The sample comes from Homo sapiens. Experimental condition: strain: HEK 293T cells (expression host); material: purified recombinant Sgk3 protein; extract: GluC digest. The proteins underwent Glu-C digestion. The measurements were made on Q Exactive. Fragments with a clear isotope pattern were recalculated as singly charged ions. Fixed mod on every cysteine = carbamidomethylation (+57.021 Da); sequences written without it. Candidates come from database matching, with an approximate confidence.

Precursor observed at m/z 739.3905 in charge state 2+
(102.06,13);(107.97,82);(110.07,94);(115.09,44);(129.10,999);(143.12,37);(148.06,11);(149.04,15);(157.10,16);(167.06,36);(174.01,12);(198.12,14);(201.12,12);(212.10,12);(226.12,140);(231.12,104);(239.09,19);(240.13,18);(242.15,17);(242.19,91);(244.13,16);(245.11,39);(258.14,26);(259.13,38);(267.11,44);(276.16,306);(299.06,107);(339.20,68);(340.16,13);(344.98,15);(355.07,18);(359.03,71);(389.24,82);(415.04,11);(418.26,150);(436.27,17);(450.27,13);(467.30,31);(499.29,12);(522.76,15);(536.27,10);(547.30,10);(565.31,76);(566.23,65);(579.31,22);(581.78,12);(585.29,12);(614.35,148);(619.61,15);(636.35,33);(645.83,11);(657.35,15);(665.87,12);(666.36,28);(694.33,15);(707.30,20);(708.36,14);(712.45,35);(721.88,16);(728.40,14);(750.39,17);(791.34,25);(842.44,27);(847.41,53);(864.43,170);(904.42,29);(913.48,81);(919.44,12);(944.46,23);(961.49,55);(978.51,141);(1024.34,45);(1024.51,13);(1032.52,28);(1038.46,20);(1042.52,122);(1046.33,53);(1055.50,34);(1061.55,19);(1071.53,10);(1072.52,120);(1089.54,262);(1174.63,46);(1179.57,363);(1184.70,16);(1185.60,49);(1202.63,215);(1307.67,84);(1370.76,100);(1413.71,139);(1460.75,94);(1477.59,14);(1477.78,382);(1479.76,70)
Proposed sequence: GLKHEANNPQLKE
Estimated confidence: confident
PTMs: none; Formula: C63H104N20O21; Calculated mass: 1476.7685 Da; Mass error: -1.4 ppm; From protein: Stress-induced-phosphoprotein 1 (STIP1, P31948); Protein positions: 98-110; Observed mass: 1476.766 Da; Residues whose order the peaks leave open: G1-L2
Ion assignments: 148.06: y(1); 276.16: y(2); 389.24: y(3); 614.35: y(5); 728.40: y(6); 842.44: y(7); 913.48: y(8); 1042.52: y(9); 1179.57: y(10); 1307.67: y(11); 436.27: b(4); 565.31: b(5); 636.35: b(6); 750.39: b(7); 864.43: b(8); 961.49: b(9); 1089.54: b(10); 1202.63: b(11); 665.87: b(12)^2+; 258.14: y(2)-H2O; 259.13: y(2)-NH3; 499.29: y(4)-H2O; 1024.51: y(9)-H2O; 581.78: y(10)-NH3^2+; 645.83: y(11)-NH3^2+; 418.26: b(4)-H2O; 547.30: b(5)-H2O; 847.41: b(8)-NH3; 944.46: b(9)-NH3; 1071.53: b(10)-H2O; 1072.52: b(10)-NH3; 536.27: b(10)-H2O^2+; 1185.60: b(11)-NH3; 657.35: b(12)-NH3^2+; 143.12: a(2); 1061.55: a(10); 1174.63: a(11); 1477.78: prec; 198.12: int(PQ-CO); 212.10: int(NP); 226.12: int(PQ); 242.15: int(QL); 242.19: int(LK); 267.11: int(HE); 339.20: int(PQL); 340.16: int(NPQ); 467.30: int(PQLK); 102.06: immonium E; 110.07: immonium H